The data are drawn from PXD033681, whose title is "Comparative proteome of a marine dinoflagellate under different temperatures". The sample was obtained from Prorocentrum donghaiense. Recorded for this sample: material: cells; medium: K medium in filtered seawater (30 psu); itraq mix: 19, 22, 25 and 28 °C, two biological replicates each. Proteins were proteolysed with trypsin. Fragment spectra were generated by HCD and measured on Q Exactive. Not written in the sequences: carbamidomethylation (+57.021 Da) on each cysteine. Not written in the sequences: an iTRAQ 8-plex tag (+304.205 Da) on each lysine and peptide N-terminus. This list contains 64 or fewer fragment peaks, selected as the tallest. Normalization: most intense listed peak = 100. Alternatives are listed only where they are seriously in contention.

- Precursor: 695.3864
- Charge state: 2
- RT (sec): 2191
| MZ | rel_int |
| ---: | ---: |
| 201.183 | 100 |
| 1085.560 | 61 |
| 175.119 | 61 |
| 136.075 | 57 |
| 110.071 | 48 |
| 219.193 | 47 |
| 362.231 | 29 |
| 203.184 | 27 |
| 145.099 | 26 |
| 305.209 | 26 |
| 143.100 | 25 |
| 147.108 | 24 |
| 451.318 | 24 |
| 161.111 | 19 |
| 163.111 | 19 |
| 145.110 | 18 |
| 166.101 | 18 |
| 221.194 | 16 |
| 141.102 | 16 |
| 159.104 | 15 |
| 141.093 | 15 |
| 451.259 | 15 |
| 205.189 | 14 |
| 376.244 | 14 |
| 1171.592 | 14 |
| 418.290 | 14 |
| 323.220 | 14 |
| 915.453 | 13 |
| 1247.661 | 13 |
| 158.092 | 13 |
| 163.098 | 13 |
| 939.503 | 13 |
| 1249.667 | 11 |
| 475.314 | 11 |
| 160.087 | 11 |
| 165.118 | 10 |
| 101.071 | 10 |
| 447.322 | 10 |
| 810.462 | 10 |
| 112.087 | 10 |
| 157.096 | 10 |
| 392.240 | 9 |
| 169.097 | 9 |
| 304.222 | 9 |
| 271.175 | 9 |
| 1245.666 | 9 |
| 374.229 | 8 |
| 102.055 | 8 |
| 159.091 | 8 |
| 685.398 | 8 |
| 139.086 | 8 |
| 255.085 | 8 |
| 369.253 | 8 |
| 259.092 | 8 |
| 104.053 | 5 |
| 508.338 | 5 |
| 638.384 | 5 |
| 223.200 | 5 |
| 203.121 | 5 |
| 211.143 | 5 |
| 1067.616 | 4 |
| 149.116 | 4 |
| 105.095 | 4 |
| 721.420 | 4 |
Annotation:
- y1+, 175.119
- y3+, 451.259
- y7+, 915.453
- b1+, 362.231
- b2+, 475.314
- b3+, 638.384
- b5+, 810.462
- b6+, 939.503
- y1-NH3+, 158.092
- y2-NH3+, 271.175
- b4-H2O+, 721.420
- a2+, 447.322
- imm E, 102.055
- imm R-NH3, 112.087
- imm Y, 136.075
- cleaved tag, 305.209
Possible peptides:
1) GLYTAEYLR (prob. 99%)
Modifications: only the fixed ones; Precursor mass error: -1.7 ppm; Bonds covered: 6 of 8; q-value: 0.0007; Residues the ladder does not order: T4-A5, Y7-L8